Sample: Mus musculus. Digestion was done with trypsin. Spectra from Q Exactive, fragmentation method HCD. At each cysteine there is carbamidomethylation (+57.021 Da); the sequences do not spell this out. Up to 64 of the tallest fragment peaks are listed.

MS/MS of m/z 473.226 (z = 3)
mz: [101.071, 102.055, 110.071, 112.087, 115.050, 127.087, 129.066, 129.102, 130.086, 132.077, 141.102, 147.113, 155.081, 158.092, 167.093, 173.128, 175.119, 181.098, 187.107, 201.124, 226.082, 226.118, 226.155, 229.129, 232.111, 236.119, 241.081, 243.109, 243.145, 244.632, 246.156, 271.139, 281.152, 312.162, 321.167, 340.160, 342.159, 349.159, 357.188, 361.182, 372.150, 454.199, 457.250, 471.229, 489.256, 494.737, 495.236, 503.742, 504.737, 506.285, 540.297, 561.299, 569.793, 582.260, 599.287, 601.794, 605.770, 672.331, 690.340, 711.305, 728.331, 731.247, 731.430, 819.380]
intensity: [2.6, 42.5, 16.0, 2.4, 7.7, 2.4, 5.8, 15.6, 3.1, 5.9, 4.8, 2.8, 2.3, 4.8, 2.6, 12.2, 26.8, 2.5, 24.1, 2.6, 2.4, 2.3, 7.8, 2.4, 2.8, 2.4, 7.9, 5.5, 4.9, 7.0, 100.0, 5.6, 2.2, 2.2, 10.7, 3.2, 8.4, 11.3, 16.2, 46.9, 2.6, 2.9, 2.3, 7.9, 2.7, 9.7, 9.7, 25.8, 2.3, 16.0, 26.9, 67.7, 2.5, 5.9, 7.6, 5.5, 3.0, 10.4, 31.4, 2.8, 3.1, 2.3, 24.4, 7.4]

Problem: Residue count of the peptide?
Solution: Residues: 11.

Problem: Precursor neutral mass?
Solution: Evaluating 3 × (m/z − 1.00728) gives 1416.656 Da.

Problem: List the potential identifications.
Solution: NK[+114.0429]NQEESIDAR, probability 99%

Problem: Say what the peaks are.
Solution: 175.12 (y1), 246.16 (y2), 361.18 (y3), 181.10 (y3++), 561.30 (y5), 281.15 (y5++), 690.34 (y6), 819.38 (y7), 357.19 (b2), 471.23 (b3), 236.12 (b3++), 599.29 (b4), 728.33 (b5), 158.09 (y1-NH3), 229.13 (y2-NH3), 672.33 (y6-H2O), 340.16 (b2-NH3), 454.20 (b3-NH3), 582.26 (b4-NH3), 711.31 (b5-NH3), 173.13 (internal-SI-CO), 201.12 (internal-SI), 243.11 (internal-NQ), 372.15 (internal-NQE), 101.07 (Q immonium), 102.06 (E immonium), 112.09 (R-NH3 immonium)